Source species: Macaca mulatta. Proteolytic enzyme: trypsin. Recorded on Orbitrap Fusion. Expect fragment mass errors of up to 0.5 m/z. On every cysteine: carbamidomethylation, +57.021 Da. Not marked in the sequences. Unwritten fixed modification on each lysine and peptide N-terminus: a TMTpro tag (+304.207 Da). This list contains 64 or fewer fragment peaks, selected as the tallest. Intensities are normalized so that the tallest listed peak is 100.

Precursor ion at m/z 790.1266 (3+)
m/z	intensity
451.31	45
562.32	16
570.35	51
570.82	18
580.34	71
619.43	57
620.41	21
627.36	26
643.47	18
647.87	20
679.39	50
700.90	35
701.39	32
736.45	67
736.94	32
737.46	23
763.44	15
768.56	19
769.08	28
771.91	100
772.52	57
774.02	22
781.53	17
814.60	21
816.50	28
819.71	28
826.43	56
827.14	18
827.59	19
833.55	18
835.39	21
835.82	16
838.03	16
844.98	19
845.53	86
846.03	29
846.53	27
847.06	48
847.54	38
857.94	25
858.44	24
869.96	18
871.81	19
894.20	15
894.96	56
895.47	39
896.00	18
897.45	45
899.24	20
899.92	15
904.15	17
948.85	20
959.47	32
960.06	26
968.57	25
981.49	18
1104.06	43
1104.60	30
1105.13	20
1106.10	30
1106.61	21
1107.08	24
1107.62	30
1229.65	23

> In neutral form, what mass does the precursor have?
The m/z less the proton mass (1.00728), all multiplied by 3, is 2367.358 Da.

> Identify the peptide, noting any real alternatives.
1) KGVMDNFAAFVEK [0.99]

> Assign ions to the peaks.
b9++ = 771.91 | b10++ = 845.53 | y2+ = 580.34 | b8++ = 736.45 | y4+ = 826.43 | b11++ = 894.96 | b5++ = 570.35 | y3+ = 679.39 | y1+ = 451.31 | y5+ = 897.45 | b7++ = 700.90 | b12++ = 959.47 | y12++ = 816.50 | b6++ = 627.36 | y6+ = 968.57 | y8+ = 1229.65 | y2-H2O+ = 562.32

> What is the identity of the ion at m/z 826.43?
m/z 826.43 is assigned as y4+, that is, the last 4 residues (FVEK), charge 1+.